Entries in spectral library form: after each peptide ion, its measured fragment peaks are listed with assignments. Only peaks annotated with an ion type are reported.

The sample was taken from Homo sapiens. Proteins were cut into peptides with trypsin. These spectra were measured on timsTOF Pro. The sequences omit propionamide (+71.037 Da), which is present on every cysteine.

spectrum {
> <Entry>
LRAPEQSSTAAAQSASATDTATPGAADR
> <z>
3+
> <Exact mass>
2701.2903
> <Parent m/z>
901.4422
(361.186, 68) "y3"
(476.742, 45) "b9-H2O++"
(521.274, 51) "b10++"
(556.789, 144) "b11++"
(586.295, 999) "y6"
(687.342, 595) "y7"
(695.384, 59) "b6"
(758.380, 237) "y8"
(760.351, 49) "y16++"
(760.853, 72) "y16++ 13C"
(859.424, 263) "y9"
(974.457, 125) "y10"
(1008.489, 112) "b21++"
(1023.528, 71) "b10-H2O"
(1041.536, 97) "b10"
(1075.502, 344) "y11"
(1146.546, 259) "y12"
(1183.607, 314) "b12"
(1215.560, 46) "y13-H2O"
(1233.557, 113) "y13"
(1304.615, 39) "y14"
(1311.667, 60) "b13"
(1380.689, 142) "b14-H2O"
(1391.634, 49) "y15"
(1392.634, 69) "y15 13C"
(1398.704, 297) "b14"
(1451.724, 271) "b15-H2O"
(1469.739, 330) "b15"
(1538.763, 134) "b16-H2O"
(1556.769, 254) "b16"
(1609.800, 241) "b17-H2O"
(1627.803, 206) "b17"
(1710.852, 130) "b18-H2O"
(1728.860, 189) "b18"
(1843.885, 143) "b19"
(1926.905, 82) "b20-H2O"
(1944.924, 145) "b20"
(1997.955, 204) "b21-H2O"
(2099.003, 160) "b22-H2O"
(2117.009, 588) "b22"
(2413.159, 45) "b26"
(2702.297, 373) "p"
}
Estimated confidence: secure, 99%

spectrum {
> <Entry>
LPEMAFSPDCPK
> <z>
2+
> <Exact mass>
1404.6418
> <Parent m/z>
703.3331
(244.170, 70) "y2"
(340.189, 181) "b3"
(358.145, 220) "int(PEM)"
(418.214, 119) "y3"
(429.183, 152) "int(PEMA)"
(542.266, 71) "b5"
(576.247, 161) "int(PEMAF)"
(630.293, 504) "y5"
(638.279, 83) "y11-NH3++"
(717.324, 712) "y6"
(776.368, 65) "b7"
(864.389, 720) "y7"
(935.427, 545) "y8"
(1066.469, 172) "y9"
(1195.508, 388) "y10"
(1292.566, 999) "y11"
(1405.651, 937) "p"
}
Estimated confidence: secure, 99%

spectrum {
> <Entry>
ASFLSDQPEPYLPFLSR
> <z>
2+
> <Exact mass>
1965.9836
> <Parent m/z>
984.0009
(262.151, 135) "y2"
(306.147, 189) "b3"
(522.313, 132) "y4"
(619.360, 999) "y5"
(722.367, 134) "y12-H2O++"
(731.339, 377) "b7-H2O"
(732.439, 228) "y6"
(749.347, 483) "b7"
(992.543, 385) "y8"
(1218.651, 495) "y10"
(1219.657, 546) "y10 13C"
(1346.700, 154) "y11"
}
Estimated confidence: secure, 99%

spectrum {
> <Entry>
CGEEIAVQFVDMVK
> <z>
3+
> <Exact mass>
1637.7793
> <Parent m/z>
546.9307
(361.122, 295) "b3"
(362.173, 361) "int(FVD)"
(424.723, 112) "y7-H2O++"
(474.234, 188) "y4-H2O"
(490.163, 494) "b4"
(492.252, 515) "y4"
(575.253, 265) "a5"
(591.319, 614) "y5"
(603.244, 471) "b5"
(646.287, 304) "a6"
(674.287, 360) "b6"
(721.346, 108) "y6-NH3"
(738.383, 643) "y6"
(848.432, 203) "y7-H2O"
(849.416, 750) "y7-NH3"
(866.440, 999) "y7"
(965.509, 272) "y8"
}
Estimated confidence: secure, 99%